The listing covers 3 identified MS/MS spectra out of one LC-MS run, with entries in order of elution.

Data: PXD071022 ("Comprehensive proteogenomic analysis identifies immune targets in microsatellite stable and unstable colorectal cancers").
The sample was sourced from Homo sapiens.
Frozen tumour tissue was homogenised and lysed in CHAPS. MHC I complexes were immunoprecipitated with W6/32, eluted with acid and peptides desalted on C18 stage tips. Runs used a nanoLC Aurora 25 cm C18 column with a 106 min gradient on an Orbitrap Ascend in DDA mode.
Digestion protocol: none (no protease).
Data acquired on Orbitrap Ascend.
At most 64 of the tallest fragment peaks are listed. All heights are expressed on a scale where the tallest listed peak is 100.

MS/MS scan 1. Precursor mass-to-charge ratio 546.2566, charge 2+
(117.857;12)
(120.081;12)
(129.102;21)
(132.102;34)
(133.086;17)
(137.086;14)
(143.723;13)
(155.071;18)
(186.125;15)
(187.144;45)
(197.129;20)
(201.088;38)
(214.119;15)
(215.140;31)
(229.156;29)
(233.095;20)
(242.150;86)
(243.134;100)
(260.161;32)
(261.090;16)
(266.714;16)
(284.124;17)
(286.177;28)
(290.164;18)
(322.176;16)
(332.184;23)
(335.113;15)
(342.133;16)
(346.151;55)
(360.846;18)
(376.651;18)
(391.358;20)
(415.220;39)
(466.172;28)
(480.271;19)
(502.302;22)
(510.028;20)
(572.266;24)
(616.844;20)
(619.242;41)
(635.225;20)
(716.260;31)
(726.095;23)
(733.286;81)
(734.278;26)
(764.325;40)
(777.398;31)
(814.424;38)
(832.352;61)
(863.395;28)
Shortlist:
* MEETQNVQL, probability 99%
Identified fragments: y2-17 (243.134) | y2-18 (242.150) | b6 (733.286) | b7 (832.352) | b5 (619.242) | y1 (132.102) | y2 (260.161) | b6-17 (716.260) | a2 (233.095) | b2 (261.090)

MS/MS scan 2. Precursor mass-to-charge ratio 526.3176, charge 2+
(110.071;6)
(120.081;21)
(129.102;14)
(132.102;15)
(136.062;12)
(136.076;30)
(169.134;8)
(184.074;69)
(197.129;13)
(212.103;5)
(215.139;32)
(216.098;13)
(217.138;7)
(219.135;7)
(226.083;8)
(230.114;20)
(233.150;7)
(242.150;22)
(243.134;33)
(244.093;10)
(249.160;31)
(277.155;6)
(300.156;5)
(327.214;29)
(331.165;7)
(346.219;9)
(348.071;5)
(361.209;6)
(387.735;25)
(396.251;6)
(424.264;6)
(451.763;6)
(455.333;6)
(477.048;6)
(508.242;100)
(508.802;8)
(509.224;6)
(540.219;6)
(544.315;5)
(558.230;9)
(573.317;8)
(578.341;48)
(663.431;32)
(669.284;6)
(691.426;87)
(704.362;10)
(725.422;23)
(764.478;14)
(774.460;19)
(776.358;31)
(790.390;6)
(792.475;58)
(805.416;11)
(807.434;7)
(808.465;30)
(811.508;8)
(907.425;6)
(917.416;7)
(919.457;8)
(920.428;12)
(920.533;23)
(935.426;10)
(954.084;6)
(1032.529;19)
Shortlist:
* RVAPPGLTQI, probability 99%
Identified fragments: b7 (691.426) | b8 (792.475) | b6 (578.341) | y2-17 (243.134) | a7 (663.431) | b3 (327.214) | b8-18^2+ (387.735) | b9 (920.533) | y7 (725.422) | y2-18 (242.150) | b8-18 (774.460) | y1 (132.102) | a8 (764.478) | b7^2+ (346.219) | b4 (424.264) | y3 (361.209) | b9-18^2+ (451.763)

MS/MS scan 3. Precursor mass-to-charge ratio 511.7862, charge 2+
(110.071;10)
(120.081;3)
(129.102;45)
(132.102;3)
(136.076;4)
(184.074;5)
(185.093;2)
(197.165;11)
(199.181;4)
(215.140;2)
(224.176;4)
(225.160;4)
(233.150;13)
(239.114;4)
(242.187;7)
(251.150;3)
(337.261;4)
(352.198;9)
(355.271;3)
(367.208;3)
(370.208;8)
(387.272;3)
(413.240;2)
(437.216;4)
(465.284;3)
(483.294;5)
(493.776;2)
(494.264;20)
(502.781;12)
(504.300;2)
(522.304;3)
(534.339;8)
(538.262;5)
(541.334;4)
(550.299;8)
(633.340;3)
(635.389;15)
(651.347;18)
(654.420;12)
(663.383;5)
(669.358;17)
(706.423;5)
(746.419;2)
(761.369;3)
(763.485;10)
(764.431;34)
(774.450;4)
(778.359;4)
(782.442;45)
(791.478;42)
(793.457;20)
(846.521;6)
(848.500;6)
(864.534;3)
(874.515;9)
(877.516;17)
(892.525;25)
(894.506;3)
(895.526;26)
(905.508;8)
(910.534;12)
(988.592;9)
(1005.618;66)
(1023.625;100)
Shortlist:
* QTSATFLRV, probability 90%
Identified fragments: y7 (793.457) | y5 (635.389) | prec-18^2+ (502.781) | y4 (534.339) | y6 (706.423) | immonium F (120.081) | y3 (387.272) | y8 (894.506)
Probably mixed in: KLLGELHTL, 2+, precursor 512.31. Ions: y1 (132.102) | y2 (233.150) | b2 (242.187) | b3 (355.271) | y3 (370.208) | y4 (483.294) | b5 (541.334) | b6 (654.420) | y6 (669.358) | y7 (782.442) | b7 (791.478) | b8 (892.525) | y8 (895.526)